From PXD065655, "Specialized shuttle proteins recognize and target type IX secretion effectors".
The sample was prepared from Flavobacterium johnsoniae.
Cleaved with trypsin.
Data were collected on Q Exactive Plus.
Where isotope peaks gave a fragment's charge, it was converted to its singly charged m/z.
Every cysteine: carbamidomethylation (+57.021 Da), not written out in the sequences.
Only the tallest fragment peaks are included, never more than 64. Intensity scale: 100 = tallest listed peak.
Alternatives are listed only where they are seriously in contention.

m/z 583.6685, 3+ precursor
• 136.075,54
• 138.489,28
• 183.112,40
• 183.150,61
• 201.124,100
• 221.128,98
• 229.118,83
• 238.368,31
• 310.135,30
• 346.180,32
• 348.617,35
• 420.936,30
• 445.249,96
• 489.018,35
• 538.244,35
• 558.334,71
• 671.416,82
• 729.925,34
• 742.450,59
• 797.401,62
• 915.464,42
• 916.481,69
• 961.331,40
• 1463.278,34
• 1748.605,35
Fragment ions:
346.180  y3 +NGR
445.249  y4 +V
558.334  y5 +L
671.416  y6 +I
742.450  y7 +A
797.401  b7
538.244  b5-H2O
Candidates, best first:
1. EPIDTQIPLAILVNGR	0.90
Modifications: none | Elemental formula: C78H133N21O24 | Calculated mass: 1747.9832 Da | Precursor mass error: +0.2 ppm | Intensity explained: 33% | Bonds covered: 6 of 15 | Order taken from the database: E1-I7, P8-L9, N14-R16